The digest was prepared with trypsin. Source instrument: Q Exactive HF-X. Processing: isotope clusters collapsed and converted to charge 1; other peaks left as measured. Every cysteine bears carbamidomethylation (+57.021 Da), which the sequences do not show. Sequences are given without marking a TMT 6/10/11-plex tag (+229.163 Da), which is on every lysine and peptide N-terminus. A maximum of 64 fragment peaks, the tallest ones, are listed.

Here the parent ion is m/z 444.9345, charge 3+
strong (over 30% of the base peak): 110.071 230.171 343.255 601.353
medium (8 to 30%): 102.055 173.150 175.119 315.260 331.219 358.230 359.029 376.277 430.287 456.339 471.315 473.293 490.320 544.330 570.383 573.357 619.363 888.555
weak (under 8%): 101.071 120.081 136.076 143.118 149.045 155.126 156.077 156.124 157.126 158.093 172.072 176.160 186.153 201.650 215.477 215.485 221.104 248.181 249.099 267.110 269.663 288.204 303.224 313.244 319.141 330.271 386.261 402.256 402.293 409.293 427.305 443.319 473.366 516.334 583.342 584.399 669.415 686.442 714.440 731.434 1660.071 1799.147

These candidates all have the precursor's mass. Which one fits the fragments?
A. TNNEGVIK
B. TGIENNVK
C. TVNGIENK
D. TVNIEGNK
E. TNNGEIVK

Pick C, TVNGIENK. Matching the b and y ions to the spectrum gives 2 for A, 2 for B, 8 for C, 5 for D and 2 for E.

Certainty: 99%
Matched peaks:
| m/z | ion |
|---|---|
| 230.171 | intact tag |
| 601.353 | b4 |
| 376.277 | y1 |
| 619.363 | y3 |
| 544.330 | b3 |
| 490.320 | y2 |
| 430.287 | b2 |
| 331.219 | b1 |
| 102.055 | immonium E |
| 573.357 | a4 |
| 473.293 | y2-NH3 |
| 402.293 | a2 |
| 583.342 | b4-H2O |
| 714.440 | b5 |
| 686.442 | a5 |
| 516.334 | a3 |
| 303.224 | a1 |